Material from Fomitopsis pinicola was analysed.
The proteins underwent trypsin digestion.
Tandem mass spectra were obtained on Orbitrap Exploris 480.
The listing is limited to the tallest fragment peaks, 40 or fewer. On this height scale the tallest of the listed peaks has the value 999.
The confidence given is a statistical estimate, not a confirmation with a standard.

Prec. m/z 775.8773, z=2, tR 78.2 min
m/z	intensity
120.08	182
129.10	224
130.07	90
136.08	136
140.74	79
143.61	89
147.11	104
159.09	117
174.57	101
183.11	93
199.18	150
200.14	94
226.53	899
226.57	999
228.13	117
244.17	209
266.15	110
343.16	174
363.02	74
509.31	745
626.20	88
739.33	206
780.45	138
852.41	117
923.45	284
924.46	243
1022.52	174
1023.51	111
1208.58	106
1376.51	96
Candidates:
* INDWVAISNEFDK, probability 0.99
Calculated mass: 1549.7413 Da
Explained intensity: 30%
Neutral mass: 1549.740 Da
Ion assignments:
- imm(F), 120.08
- y1-H2O, 129.10
- y1, 147.11
- imm(W), 159.09
- a2, 200.14
- b2, 228.13
- b3, 343.16
- y6, 739.33
- y7, 852.41
- y8, 923.45
- y9, 1022.52
- y10, 1208.58